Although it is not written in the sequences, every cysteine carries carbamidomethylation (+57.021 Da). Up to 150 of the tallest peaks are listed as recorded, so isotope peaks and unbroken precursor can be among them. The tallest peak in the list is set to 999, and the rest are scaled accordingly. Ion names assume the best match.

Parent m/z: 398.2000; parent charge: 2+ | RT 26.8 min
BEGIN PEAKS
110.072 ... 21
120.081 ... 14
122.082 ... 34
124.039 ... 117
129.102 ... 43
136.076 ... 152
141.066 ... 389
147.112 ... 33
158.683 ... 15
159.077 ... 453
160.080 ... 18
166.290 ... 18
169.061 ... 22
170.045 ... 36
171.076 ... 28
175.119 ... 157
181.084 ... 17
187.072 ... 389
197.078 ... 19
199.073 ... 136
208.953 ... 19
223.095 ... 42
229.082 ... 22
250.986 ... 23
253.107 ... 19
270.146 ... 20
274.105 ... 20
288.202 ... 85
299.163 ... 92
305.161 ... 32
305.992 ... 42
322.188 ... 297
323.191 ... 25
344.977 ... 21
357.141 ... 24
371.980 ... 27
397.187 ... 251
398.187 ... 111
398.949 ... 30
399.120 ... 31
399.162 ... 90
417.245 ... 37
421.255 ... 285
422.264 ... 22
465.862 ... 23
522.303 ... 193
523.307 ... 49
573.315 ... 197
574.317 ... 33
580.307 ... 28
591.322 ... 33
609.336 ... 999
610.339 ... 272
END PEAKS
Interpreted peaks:
- 120.081: imm F
- 159.077: a2
- 160.080: a2+i
- 169.061: b2-H2O
- 175.119: y1
- 187.072: b2
- 274.105: b3
- 305.161: y2-NH3
- 322.188: y2
- 323.191: y2+i
- 357.141: b4-H2O
- 421.255: y3
- 522.303: y4
- 523.307: y4+i
- 591.322: y5-H2O
- 609.336: y5
- 610.339: y5+i
Interpretation: GESTVFR - 0.90
Modifications: none; Formula: C34H54N10O12; Mass error: -8.6 ppm; Share of listed intensity explained: 59%; Cleavages seen: 5 of 6; From protein: POC1 centriolar protein homolog A (POC1A, Q8NBT0); Protein's organism: Homo sapiens; Precursor neutral mass: 794.385 Da; Residues whose order the peaks leave open: G1-E2

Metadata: In terms of species, the sample is from Homo sapiens. Proteolysis: trypsin. Fragmentation mode: HCD.